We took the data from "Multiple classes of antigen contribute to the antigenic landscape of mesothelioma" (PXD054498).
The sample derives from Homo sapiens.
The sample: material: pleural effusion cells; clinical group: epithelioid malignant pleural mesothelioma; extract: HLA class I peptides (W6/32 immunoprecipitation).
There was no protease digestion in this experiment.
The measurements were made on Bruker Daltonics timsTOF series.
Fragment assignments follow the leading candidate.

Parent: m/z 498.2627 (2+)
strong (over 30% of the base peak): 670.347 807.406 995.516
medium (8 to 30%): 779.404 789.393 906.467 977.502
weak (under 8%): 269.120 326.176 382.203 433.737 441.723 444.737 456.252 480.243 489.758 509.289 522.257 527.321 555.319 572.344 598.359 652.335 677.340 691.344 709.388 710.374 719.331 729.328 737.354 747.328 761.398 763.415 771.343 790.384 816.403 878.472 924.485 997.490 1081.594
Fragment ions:
| m/z | ion |
|---|---|
| 670.347 | b6 |
| 807.406 | b7 |
| 995.516 | p |
| 779.404 | a7 |
| 906.467 | b8 |
| 789.393 | b7-H2O |
| 878.472 | a8 |
| 555.319 | b5 |
| 527.321 | a5 |
| 652.335 | b6-H2O |
| 382.203 | b3-NH3 |
| 710.374 | y7 |
| 326.176 | y3 |
| 269.120 | b2-NH3 |
| 522.257 | y5-H2O |
| 489.758 | p-NH3 2+ |
| 433.737 | y8 2+ |
| 790.384 | b7-NH3 |
| 444.737 | b8-H2O 2+ |
| 456.252 | b4 |
Putative peptide: ERIGVDHVA (0.99)
Mods: none | Formula: C42H70N14O14 | Error: -8.8 ppm | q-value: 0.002 | From protein: COP9 signalosome complex subunit 6 (COPS6, Q7L5N1) | Precursor neutral mass: 994.511 Da | Order not fixed by the main ion series: I3-G4